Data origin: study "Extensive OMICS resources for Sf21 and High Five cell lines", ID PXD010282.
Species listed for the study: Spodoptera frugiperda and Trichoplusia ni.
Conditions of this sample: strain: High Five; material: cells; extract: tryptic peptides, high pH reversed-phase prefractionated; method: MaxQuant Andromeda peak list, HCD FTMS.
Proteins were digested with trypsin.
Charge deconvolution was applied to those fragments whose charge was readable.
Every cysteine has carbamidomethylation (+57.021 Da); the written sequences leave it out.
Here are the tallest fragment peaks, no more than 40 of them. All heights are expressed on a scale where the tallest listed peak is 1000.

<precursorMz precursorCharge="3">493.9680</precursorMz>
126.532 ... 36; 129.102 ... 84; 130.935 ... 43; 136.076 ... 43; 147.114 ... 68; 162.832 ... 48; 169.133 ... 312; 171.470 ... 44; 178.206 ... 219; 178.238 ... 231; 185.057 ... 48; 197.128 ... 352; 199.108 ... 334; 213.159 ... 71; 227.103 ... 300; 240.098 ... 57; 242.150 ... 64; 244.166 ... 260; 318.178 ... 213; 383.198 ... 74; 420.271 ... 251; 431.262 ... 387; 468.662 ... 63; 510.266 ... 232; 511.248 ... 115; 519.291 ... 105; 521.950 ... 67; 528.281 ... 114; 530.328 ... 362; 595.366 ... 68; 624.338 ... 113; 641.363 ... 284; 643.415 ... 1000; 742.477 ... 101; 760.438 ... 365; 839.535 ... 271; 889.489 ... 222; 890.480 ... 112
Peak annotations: y1 = 147.11; y3 = 318.18; y4 = 431.26; y5 = 530.33; y6 = 643.42; y7 = 742.48; y8 = 839.54; y8++ = 420.27; b5 = 528.28; b6 = 641.36; y1-H2O = 129.10; b2-NH3 = 240.10; b5-H2O = 510.27; b5-NH3 = 511.25; b6-NH3 = 624.34; int(PV-CO) = 169.13; int(PV) = 197.13; int(VL) = 213.16; int(QL) = 242.15
Putative IDs:
  QQLTGIPVLVLGNK - 99%
Mods: none | Chemical formula: C67H118N18O19 | Calculated mass: 1478.8821 Da | Backbone bonds with an ion: 8 of 13 | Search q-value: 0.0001